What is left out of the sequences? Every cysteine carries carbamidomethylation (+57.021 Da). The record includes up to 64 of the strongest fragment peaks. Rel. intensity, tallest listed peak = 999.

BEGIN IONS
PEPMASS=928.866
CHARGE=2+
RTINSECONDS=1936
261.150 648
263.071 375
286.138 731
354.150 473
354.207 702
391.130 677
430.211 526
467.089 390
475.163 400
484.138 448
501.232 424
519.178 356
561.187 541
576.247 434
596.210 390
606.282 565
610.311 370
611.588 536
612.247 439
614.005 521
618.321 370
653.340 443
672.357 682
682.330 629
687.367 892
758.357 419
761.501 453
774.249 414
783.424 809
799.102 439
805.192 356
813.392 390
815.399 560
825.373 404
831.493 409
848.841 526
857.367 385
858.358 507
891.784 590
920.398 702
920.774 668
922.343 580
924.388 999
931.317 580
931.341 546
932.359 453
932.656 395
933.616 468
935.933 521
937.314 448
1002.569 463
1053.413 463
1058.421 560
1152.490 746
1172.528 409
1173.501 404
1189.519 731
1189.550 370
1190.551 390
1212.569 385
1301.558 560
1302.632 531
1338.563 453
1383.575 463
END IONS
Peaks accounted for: y5+ 606.282; y9+ 1053.413; y10+ 1152.490; y12+ 1338.563; b2+ 263.071; b3+ 391.130; b4+ 519.178; y8-H2O+ 920.398
First choice: DM(+15.99)QQDAVDCATQAMEK
Assignment confidence: uncertain
Also possible: n/a
Neutral mass: 1855.717 Da

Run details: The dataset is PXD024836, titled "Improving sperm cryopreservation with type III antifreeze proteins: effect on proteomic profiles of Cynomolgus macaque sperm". Protease: trypsin. These spectra were measured on timsTOF Pro.